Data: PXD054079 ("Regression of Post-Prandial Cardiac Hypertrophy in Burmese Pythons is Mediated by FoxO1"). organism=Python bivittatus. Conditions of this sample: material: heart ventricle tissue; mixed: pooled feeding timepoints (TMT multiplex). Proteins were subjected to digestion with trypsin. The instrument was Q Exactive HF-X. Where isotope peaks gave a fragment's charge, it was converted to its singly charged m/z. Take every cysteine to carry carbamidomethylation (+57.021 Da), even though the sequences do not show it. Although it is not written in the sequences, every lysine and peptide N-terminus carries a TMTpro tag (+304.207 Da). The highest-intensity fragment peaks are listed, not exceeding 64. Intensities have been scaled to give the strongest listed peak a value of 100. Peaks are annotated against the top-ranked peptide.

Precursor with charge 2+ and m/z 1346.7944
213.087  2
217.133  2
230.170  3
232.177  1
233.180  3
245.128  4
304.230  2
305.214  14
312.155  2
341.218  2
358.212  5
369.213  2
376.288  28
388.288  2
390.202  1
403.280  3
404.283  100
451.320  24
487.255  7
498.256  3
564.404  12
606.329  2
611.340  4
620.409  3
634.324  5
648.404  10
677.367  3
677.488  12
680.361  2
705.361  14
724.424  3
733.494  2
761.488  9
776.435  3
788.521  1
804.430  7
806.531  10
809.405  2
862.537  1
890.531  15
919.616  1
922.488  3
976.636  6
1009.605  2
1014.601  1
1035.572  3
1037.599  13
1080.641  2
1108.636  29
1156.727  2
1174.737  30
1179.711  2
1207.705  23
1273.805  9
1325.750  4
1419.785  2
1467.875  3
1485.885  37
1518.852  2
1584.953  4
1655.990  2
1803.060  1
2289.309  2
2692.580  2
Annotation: 213.09 [internal PD], 217.13 [internal PF-CO], 245.13 [internal PF], 305.21 [intact tag], 312.16 [internal VPD], 358.21 [internal PFL], 369.21 [internal PTGI], 376.29 [a1], 390.20 [internal FLE], 404.28 [b1], 451.32 [y1], 487.26 [internal PFLE], 498.26 [internal PTGIE], 564.40 [y2], 611.34 [internal PTGIEL], 620.41 [a3], 634.32 [internal PFLEF], 648.40 [b3], 677.49 [y3], 705.36 [internal PFLEFA], 733.49 [a4], 761.49 [b4], 788.52 [y4-H2O], 806.53 [y4], 862.54 [a5], 890.53 [b5], 919.62 [y5], 976.64 [y6], 1009.61 [a6], 1037.60 [b6], 1080.64 [a7], 1108.64 [b7], 1156.73 [y8-H2O], 1174.74 [y8], 1179.71 [a8], 1207.71 [b8], 1273.81 [y9], 1419.79 [b10], 1467.88 [y11-H2O], 1485.89 [y11], 1518.85 [b11], 1584.95 [y12], 1655.99 [y13], 1803.06 [y14], 2289.31 [y18], 2692.58 [precursor]
Likeliest peptide: VPFLEFAVPDVPTGIELLK
How sure: almost certain
Molecular formula: C117[13C]14H208N22[15N]4O33 | Calculated monoisotopic mass: 2691.5748 Da | Mass error: -0.2 ppm | Matched intensity: 91% | Cleavages seen: 15 of 18 | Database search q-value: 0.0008 | Observed mass: 2691.574 Da